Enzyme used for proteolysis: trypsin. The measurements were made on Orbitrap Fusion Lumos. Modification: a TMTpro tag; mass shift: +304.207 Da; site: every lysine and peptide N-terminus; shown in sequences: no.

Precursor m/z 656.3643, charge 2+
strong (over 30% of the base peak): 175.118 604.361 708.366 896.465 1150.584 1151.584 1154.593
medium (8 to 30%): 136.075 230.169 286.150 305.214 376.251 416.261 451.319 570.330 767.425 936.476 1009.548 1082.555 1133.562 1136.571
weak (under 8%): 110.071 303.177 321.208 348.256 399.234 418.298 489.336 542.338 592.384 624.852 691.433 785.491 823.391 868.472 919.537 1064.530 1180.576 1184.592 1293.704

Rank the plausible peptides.
1. AIDYEIQR: 0.99

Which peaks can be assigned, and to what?
imm. Y: 136.075
y1: 175.118
y2-17: 286.150
y2: 303.177
cleaved tag: 305.214
a1: 348.256
b1: 376.251
y3-17: 399.234
y3: 416.261
b2: 489.336
b3: 604.361
y5: 708.366
b4: 767.425
y6: 823.391
a5: 868.472
b5: 896.465
y7: 936.476
b6: 1009.548